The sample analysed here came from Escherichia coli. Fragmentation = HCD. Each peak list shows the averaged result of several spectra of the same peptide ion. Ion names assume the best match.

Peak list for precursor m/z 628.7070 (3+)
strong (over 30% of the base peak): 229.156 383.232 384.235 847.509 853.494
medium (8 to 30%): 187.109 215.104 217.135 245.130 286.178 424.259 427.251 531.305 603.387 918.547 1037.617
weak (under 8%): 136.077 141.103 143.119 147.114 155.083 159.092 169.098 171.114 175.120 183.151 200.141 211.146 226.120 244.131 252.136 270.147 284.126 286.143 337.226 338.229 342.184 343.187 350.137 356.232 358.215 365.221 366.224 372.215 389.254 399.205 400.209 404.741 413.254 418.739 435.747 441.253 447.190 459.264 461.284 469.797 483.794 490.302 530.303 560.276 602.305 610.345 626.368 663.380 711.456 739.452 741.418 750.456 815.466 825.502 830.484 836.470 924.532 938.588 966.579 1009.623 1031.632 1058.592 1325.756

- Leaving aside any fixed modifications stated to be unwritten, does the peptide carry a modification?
  Modifications to report: none.

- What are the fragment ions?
  175.120 [y(1)]; 389.254 [y(3)]; 490.302 [y(4)]; 603.387 [y(5)]; 750.456 [y(6)]; 847.509 [y(7)]; 424.259 [y(7)^2+]; 918.547 [y(8)]; 1031.632 [y(9)]; 626.368 [b(6)]; 739.452 [b(7)]; 853.494 [b(8)]; 427.251 [b(8)^2+]; 966.579 [b(9)]; 483.794 [b(9)^2+]; 1037.617 [b(10)]; 830.484 [y(7)-NH3]; 836.470 [b(8)-NH3]; 418.739 [b(8)-NH3^2+]; 711.456 [a(7)]; 825.502 [a(8)]; 938.588 [a(9)]; 1009.623 [a(10)]; 358.215 [int PFI]; 459.264 [int PFIT]

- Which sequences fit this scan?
  LLRDAGLNIAPFITLTR
Est. probability: 99%